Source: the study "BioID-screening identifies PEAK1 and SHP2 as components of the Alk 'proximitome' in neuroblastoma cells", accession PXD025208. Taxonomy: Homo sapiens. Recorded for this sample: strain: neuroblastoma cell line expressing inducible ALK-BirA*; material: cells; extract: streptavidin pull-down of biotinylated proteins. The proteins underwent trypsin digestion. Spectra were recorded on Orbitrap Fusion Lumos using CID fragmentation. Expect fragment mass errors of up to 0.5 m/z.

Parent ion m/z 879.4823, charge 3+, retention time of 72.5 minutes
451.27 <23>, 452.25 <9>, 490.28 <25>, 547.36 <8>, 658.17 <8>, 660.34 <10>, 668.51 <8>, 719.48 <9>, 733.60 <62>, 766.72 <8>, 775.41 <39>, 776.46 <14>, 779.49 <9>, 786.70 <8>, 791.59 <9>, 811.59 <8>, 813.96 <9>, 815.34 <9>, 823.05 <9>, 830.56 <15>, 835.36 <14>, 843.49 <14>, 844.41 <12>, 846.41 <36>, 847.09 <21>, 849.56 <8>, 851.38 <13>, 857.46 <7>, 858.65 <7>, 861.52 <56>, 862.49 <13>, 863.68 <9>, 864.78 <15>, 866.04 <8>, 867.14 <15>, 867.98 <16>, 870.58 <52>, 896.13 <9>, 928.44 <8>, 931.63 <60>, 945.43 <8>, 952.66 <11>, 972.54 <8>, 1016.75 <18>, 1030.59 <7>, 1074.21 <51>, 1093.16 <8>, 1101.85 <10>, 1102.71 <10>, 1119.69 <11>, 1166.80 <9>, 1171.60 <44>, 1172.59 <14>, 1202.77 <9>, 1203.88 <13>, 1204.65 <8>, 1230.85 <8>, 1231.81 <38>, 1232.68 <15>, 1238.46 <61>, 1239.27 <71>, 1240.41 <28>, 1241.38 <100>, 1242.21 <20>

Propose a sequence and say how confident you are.
[TMTpro]-ELLDEK[TMTpro]EPEVLQDSLDR
Confidence: high, 99%

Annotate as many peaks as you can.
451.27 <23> ?, 452.25 <9> ?, 490.28 <25> y4, 547.36 <8> b2, 658.17 <8> ?, 660.34 <10> b3, 668.51 <8> ?, 719.48 <9> ?, 733.60 <62> b7++, 766.72 <8> ?, 775.41 <39> b4, 776.46 <14> b4 isotope, 779.49 <9> ?, 786.70 <8> ?, 791.59 <9> ?, 811.59 <8> ?, 813.96 <9> ?, 815.34 <9> ?, 823.05 <9> ?, 830.56 <15> ?, 835.36 <14> ?, 843.49 <14> ?, 844.41 <12> ?, 846.41 <36> y7, 847.09 <21> ?, 849.56 <8> ?, 851.38 <13> ?, 857.46 <7> ?, 858.65 <7> ?, 861.52 <56> ?, 862.49 <13> ?, 863.68 <9> ?, 864.78 <15> ?, 866.04 <8> ?, 867.14 <15> y12++, 867.98 <16> ?, 870.58 <52> ?, 896.13 <9> b10++, 928.44 <8> y8-NH3, 931.63 <60> y13++, 945.43 <8> y8, 952.66 <11> b11++, 972.54 <8> ?, 1016.75 <18> b12++, 1030.59 <7> ?, 1074.21 <51> b13++, 1093.16 <8> ?, 1101.85 <10> ?, 1102.71 <10> ?, 1119.69 <11> ?, 1166.80 <9> ?, 1171.60 <44> y10, 1172.59 <14> y10 isotope, 1202.77 <9> ?, 1203.88 <13> ?, 1204.65 <8> ?, 1230.85 <8> ?, 1231.81 <38> b16++, 1232.68 <15> ?, 1238.46 <61> ?, 1239.27 <71> ?, 1240.41 <28> ?, 1241.38 <100> ?, 1242.21 <20> ?

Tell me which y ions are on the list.
y4, y7, y8, y10, y12 and y13.

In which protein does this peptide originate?
NBPF family member NBPF1 (NBPF1, Q3BBV0), residues 968 to 984 (shared; other genes: 9).

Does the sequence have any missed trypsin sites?
1: after K6.